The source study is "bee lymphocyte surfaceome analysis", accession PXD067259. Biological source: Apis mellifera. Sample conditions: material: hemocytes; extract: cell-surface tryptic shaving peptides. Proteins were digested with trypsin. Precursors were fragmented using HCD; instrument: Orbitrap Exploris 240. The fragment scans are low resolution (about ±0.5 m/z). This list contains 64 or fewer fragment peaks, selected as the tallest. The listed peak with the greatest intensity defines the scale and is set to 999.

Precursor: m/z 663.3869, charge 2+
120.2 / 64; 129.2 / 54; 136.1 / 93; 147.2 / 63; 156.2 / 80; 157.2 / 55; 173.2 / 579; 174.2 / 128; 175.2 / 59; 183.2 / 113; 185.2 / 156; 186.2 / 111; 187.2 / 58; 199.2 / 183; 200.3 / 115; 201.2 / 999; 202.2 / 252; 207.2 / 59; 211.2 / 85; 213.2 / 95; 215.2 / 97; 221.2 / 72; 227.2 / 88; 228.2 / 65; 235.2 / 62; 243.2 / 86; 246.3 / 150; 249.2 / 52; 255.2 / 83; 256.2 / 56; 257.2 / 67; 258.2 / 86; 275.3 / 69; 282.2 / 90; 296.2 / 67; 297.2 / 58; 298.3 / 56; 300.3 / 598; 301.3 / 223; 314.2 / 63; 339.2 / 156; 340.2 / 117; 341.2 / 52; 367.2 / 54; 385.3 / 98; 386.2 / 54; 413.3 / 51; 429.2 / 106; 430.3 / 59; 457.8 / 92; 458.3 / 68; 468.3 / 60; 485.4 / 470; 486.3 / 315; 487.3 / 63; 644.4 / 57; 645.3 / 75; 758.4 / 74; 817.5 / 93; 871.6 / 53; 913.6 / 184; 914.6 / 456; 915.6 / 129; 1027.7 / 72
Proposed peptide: SIVLPTTEPLQK [0.99]
PTMs: none; Share of listed intensity explained: 42%; Bonds covered: 6 of 11; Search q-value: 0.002; Neutral mass: 1324.759 Da
Peak annotations:
120.2 / 64 = ?; 129.2 / 54 = y1-H2O; 136.1 / 93 = ?; 147.2 / 63 = y1; 156.2 / 80 = ?; 157.2 / 55 = ?; 173.2 / 579 = a2; 174.2 / 128 = ?; 175.2 / 59 = ?; 183.2 / 113 = b2-H2O; 185.2 / 156 = ?; 186.2 / 111 = ?; 187.2 / 58 = ?; 199.2 / 183 = ?; 200.3 / 115 = ?; 201.2 / 999 = b2; 202.2 / 252 = ?; 207.2 / 59 = ?; 211.2 / 85 = ?; 213.2 / 95 = ?; 215.2 / 97 = ?; 221.2 / 72 = ?; 227.2 / 88 = ?; 228.2 / 65 = ?; 235.2 / 62 = ?; 243.2 / 86 = ?; 246.3 / 150 = ?; 249.2 / 52 = ?; 255.2 / 83 = ?; 256.2 / 56 = ?; 257.2 / 67 = y2-H2O; 258.2 / 86 = y2-NH3; 275.3 / 69 = y2; 282.2 / 90 = b3-H2O; 296.2 / 67 = ?; 297.2 / 58 = ?; 298.3 / 56 = ?; 300.3 / 598 = b3; 301.3 / 223 = ?; 314.2 / 63 = ?; 339.2 / 156 = ?; 340.2 / 117 = ?; 341.2 / 52 = ?; 367.2 / 54 = ?; 385.3 / 98 = a4; 386.2 / 54 = ?; 413.3 / 51 = b4; 429.2 / 106 = ?; 430.3 / 59 = ?; 457.8 / 92 = ?; 458.3 / 68 = ?; 468.3 / 60 = y4-NH3; 485.4 / 470 = y4; 486.3 / 315 = ?; 487.3 / 63 = ?; 644.4 / 57 = ?; 645.3 / 75 = ?; 758.4 / 74 = ?; 817.5 / 93 = ?; 871.6 / 53 = ?; 913.6 / 184 = y8; 914.6 / 456 = ?; 915.6 / 129 = ?; 1027.7 / 72 = ?